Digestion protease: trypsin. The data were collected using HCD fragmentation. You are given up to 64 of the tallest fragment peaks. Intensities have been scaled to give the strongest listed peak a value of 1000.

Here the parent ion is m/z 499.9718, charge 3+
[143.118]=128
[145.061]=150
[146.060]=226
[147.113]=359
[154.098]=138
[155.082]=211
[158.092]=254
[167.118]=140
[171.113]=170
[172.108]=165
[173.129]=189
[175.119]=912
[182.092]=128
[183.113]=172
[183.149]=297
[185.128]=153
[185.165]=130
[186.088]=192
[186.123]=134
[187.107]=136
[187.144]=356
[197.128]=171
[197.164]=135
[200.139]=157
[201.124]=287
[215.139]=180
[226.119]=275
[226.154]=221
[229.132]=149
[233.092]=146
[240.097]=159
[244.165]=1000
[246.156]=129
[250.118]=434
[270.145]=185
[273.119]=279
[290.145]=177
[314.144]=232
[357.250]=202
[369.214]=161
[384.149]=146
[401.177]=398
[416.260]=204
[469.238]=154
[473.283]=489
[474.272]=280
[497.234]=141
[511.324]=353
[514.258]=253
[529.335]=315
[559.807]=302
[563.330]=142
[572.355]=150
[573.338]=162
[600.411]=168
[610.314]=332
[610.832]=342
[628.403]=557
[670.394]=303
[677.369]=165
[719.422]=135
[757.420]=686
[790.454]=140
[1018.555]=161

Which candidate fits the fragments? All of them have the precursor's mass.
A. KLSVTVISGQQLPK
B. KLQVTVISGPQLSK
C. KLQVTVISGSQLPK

(A)
b and y ions matched: 7 for A, 1 for B and 3 for C.

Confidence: 99%
Matched peaks: 244.165 = y2, 757.420 = y7, 628.403 = b6, 401.177 = int(SGQQ), 147.113 = y1, 511.324 = b5-H2O, 529.335 = b5, 670.394 = y6, 273.119 = int(SGQ), 314.144 = int(GQQ), 226.154 = y2-H2O, 357.250 = y3, 600.411 = a6